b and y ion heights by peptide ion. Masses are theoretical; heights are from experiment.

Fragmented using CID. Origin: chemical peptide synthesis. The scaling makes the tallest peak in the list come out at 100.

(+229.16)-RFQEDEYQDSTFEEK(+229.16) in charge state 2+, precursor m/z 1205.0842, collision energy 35
376.276: 11.0 (y1)
386.271: 3.0 (b1)
505.318: 8.0 (y2)
533.340: 2.0 (b2)
634.361: 5.0 (y3)
661.398: 2.0 (b3)
663.320: 2.0 (b8++)
720.833: 1.0 (b9++)
752.854: 1.0 (y10++)
781.429: 5.0 (y4)
790.441: 12.0 (b4)
814.873: 2.0 (b11++)
882.477: 3.0 (y5)
888.407: 7.0 (b12++)
905.468: 87.0 (b5)
938.918: 1.0 (y13++)
952.929: 4.0 (b13++)
969.509: 92.0 (y6)
1017.450: 10.0 (b14++)
1034.510: 14.0 (b6)
1084.536: 13.0 (y7)
1197.574: 1.0 (b7)
1212.595: 3.0 (y8)
1325.632: 7.0 (b8)
1375.658: 14.0 (y9)
1440.659: 100.0 (b9)
1504.700: 74.0 (y10)
1527.691: 2.0 (b10)
1619.727: 13.0 (y11)
1628.739: 3.0 (b11)
1748.770: 3.0 (y12)
1775.807: 6.0 (b12)
1876.829: 2.0 (y13)
1904.850: 11.0 (b13)

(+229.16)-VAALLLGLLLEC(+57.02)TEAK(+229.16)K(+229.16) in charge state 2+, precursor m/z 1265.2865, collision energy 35
376.276: 17.0 (y1)
400.276: 12.0 (b2)
471.313: 41.0 (b3)
584.397: 56.0 (b4)
697.481: 73.0 (b5)
718.913: 3.0 (y8++)
733.534: 12.0 (y2)
775.455: 8.0 (y9++)
804.571: 33.0 (y3)
810.565: 71.0 (b6)
831.997: 7.0 (y10++)
860.508: 8.0 (y11++)
867.586: 73.0 (b7)
917.050: 5.0 (y12++)
933.613: 11.0 (y4)
973.592: 13.0 (y13++)
980.671: 61.0 (b8)
1030.134: 10.0 (y14++)
1034.661: 24.0 (y5)
1065.652: 16.0 (y15++)
1077.652: 29.0 (b16++)
1093.755: 63.0 (b9)
1101.171: 20.0 (y16++)
1194.692: 55.0 (y6)
1206.839: 32.0 (b10)
1323.734: 59.0 (y7)
1335.881: 27.0 (b11)
1436.818: 72.0 (y8)
1495.912: 10.0 (b12)
1549.902: 61.0 (y9)
1596.960: 2.0 (b13)
1662.986: 24.0 (y10)
1720.008: 100.0 (y11)
1726.002: 12.0 (b14)
1797.039: 8.0 (b15)
1833.092: 23.0 (y12)
1946.176: 19.0 (y13)

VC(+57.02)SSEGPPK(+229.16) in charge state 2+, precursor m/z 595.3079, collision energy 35
260.106: 10.0 (b2)
347.138: 5.0 (b3)
376.276: 12.0 (y1)
378.726: 1.0 (y5++)
434.170: 3.0 (b4)
465.758: 8.0 (y7++)
473.328: 11.0 (y2)
545.774: 20.0 (y8++)
563.213: 39.0 (b5)
570.381: 100.0 (y3)
620.234: 18.0 (b6)
627.403: 99.0 (y4)
717.287: 2.0 (b7)
756.445: 15.0 (y5)
814.340: 3.0 (b8)
843.477: 12.0 (y6)
930.509: 31.0 (y7)

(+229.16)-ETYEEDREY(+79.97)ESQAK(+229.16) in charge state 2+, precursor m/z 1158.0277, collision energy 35
359.213: 3.0 (b1)
376.276: 11.0 (y1)
447.313: 7.0 (y2)
460.260: 2.0 (b2)
575.371: 2.0 (y3)
623.324: 6.0 (b3)
641.293: 1.0 (b8++)
660.313: 2.0 (y8++)
662.403: 26.0 (y4)
717.827: 1.0 (y9++)
752.366: 15.0 (b4)
791.446: 7.0 (y5)
827.330: 2.0 (b10++)
881.409: 21.0 (b5)
928.401: 8.0 (y12++)
934.875: 4.0 (b12++)
970.393: 6.0 (b13++)
978.925: 28.0 (y13++)
996.436: 100.0 (b6)
1034.476: 10.0 (y6)
1281.580: 12.0 (b8)
1319.619: 53.0 (y8)
1434.646: 6.0 (y9)
1524.609: 3.0 (b9)
1563.689: 3.0 (y10)
1653.652: 11.0 (b10)
1692.732: 2.0 (y11)
1740.684: 2.0 (b11)
1855.795: 2.0 (y12)
1868.743: 3.0 (b12)
1939.780: 9.0 (b13)
1956.843: 4.0 (y13)

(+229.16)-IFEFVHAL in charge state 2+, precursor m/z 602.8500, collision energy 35
340.198: 14.0 (y3)
343.254: 6.0 (b1)
439.266: 2.0 (y4)
490.323: 6.0 (b2)
501.784: 100.0 (b6++)
537.303: 68.0 (b7++)
586.335: 6.0 (y5)
619.365: 10.0 (b3)
715.377: 2.0 (y6)
766.434: 17.0 (b4)
862.446: 9.0 (y7)
865.502: 85.0 (b5)
1002.561: 2.0 (b6)

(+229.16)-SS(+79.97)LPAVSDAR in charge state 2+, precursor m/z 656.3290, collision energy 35
246.156: 100.0 (y2)
317.202: 7.0 (b1)
361.183: 1.0 (y3)
448.215: 10.0 (y4)
484.201: 15.0 (b2)
498.232: 3.0 (y9++)
547.283: 5.0 (y5)
597.285: 14.0 (b3)
618.321: 6.0 (y6)
715.373: 69.0 (y7)
765.375: 7.0 (b5)
828.457: 77.0 (y8)
864.443: 14.0 (b6)
951.475: 6.0 (b7)
995.456: 3.0 (y9)
1066.502: 86.0 (b8)
1137.539: 5.0 (b9)

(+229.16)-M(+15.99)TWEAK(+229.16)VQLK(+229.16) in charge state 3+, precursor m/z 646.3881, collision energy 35
376.276: 23.0 (y1)
377.206: 13.0 (b1)
478.253: 2.0 (b2)
489.360: 18.0 (y2)
537.376: 13.0 (y5++)
572.895: 88.0 (y6++)
611.339: 100.0 (b6++)
617.418: 26.0 (y3)
637.416: 11.0 (y7++)
660.873: 16.0 (b7++)
664.333: 5.0 (b3)
716.487: 19.0 (y4)
724.902: 16.0 (b8++)
730.456: 60.0 (y8++)
781.444: 59.0 (b9++)
793.375: 15.0 (b4)
864.412: 4.0 (b5)
1073.745: 2.0 (y5)

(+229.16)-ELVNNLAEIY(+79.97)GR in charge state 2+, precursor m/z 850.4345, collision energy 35
359.213: 31.0 (b1)
472.297: 44.0 (b2)
475.170: 21.0 (y3)
508.234: 5.0 (y8++)
571.365: 100.0 (b3)
588.254: 55.0 (y4)
614.790: 12.0 (y10++)
671.332: 5.0 (y11++)
685.408: 27.0 (b4)
717.297: 5.0 (y5)
788.334: 55.0 (y6)
799.451: 48.0 (b5)
901.418: 31.0 (y7)
912.535: 37.0 (b6)
983.572: 40.0 (b7)
1015.461: 41.0 (y8)
1112.615: 71.0 (b8)
1129.504: 61.0 (y9)
1225.699: 24.0 (b9)
1228.572: 32.0 (y10)
1341.656: 24.0 (y11)
1468.729: 6.0 (b10)
1525.750: 12.0 (b11)

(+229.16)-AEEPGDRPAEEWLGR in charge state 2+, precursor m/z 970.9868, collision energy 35
301.207: 4.0 (b1)
345.224: 1.0 (y3)
430.250: 20.0 (b2)
531.304: 30.0 (y4)
557.294: 13.0 (y9++)
559.292: 40.0 (b3)
576.796: 1.0 (b9++)
614.807: 1.0 (y10++)
641.317: 2.0 (b10++)
643.318: 4.0 (y11++)
656.345: 2.0 (b4)
660.346: 21.0 (y5)
691.844: 36.0 (y12++)
705.839: 5.0 (b11++)
713.367: 3.0 (b5)
756.365: 12.0 (y13++)
789.389: 4.0 (y6)
798.878: 6.0 (b12++)
820.887: 2.0 (y14++)
828.394: 100.0 (b6)
855.420: 6.0 (b13++)
860.426: 3.0 (y7)
883.931: 9.0 (b14++)
984.495: 4.0 (b7)
1113.580: 44.0 (y9)
1152.585: 3.0 (b9)
1228.607: 1.0 (y10)
1281.627: 15.0 (b10)
1382.681: 18.0 (y12)
1410.670: 15.0 (b11)
1511.724: 2.0 (y13)
1596.749: 2.0 (b12)
1709.833: 1.0 (b13)
1766.855: 5.0 (b14)

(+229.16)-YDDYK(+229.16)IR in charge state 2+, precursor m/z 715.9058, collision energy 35
393.234: 6.0 (b1)
404.766: 19.0 (y4++)
462.279: 30.0 (y5++)
508.260: 42.0 (b2)
519.793: 2.0 (y6++)
572.308: 5.0 (b5++)
623.287: 100.0 (b3)
628.850: 14.0 (b6++)
645.461: 5.0 (y3)
786.351: 2.0 (b4)
808.524: 98.0 (y4)
923.551: 39.0 (y5)
1038.578: 8.0 (y6)
1143.609: 6.0 (b5)
1256.693: 16.0 (b6)

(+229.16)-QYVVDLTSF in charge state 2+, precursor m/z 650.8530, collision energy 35
253.118: 43.8 (y2)
354.166: 25.0 (y3)
467.250: 6.2 (y4)
582.277: 37.5 (y5)
620.361: 37.5 (b3)
681.345: 12.5 (y6)
719.429: 62.5 (b4)
834.456: 25.0 (b5)
947.540: 81.3 (b6)
1048.588: 100.0 (b7)